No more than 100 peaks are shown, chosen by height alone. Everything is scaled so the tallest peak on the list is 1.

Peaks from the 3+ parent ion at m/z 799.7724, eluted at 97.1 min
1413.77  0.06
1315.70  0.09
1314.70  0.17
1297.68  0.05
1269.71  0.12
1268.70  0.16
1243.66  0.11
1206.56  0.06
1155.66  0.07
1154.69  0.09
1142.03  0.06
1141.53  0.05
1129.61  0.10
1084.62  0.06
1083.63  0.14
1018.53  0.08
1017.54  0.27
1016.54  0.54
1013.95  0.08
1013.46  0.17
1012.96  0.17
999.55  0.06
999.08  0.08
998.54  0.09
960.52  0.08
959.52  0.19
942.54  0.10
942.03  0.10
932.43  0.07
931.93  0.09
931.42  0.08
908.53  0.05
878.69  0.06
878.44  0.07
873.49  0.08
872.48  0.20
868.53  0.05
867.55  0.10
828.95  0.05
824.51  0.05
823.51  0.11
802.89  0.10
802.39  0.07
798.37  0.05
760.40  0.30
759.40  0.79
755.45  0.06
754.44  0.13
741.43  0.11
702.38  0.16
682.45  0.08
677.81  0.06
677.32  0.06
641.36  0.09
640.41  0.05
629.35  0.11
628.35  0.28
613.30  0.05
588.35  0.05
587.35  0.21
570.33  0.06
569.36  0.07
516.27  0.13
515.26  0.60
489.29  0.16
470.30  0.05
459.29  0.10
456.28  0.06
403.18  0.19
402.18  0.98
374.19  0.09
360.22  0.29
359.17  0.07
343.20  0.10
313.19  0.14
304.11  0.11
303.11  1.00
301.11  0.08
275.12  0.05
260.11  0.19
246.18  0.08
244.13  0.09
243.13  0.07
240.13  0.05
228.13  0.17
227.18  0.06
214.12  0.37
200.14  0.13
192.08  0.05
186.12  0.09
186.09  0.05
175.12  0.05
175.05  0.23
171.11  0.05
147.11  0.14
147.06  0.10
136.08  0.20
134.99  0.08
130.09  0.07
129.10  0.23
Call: [Carbamyl]-MQVILLDKVANLGSLGDQVNVK [0.90]
Monoisotopic mass: 2396.3097 Da
Explained intensity: 75%
Precursor neutral mass: 2396.295 Da
Order not fixed by the main ion series: D7-K8
What each peak is: b2 (303.11), b3 (402.18), y7 (759.40), b4 (515.26), y10 (1016.54), internal VN (214.12), y7 13C (760.40), y3 (360.22), b5 (628.35), y10 13C (1017.54), b1 (175.05), y1-18 (129.10), y5 (587.35), y8 (872.48), y9 (959.52), b3 13C (403.18), y13 (1314.70), internal QV (228.13), b11 (1268.70), y6 (702.38), internal VNV (313.19), y1 (147.11), b9 (1083.63), b4 13C (516.27), internal QV-28 (200.14), b11 13C (1269.71), b6 (741.43), b2 13C (304.11), y12 (1243.66), b5 13C (629.35), y3-17 (343.20), y11 (1129.61), y4 (459.29), y18(2+) (942.03), a1 (147.06), y18(2+) 13C (942.54), y13 13C (1315.70), internal VN-28 (186.12), a3 (374.19), internal DK (244.13), y9 13C (960.52), internal GDQ (301.11), y2 (246.18), y8 13C (873.49), y10 13C2 (1018.53), y1-17 (130.09), internal IL (227.18), y14 (1413.77), internal LDKV (456.28), y5-17 (570.33), internal LLDK (470.30), a2 (275.12), internal AN (186.09), internal VA (171.11), y16(2+) (828.95), y13-17 (1297.68), y5 13C (588.35)

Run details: Proteins were digested with trypsin. Mass spectrometer: Q Exactive Plus.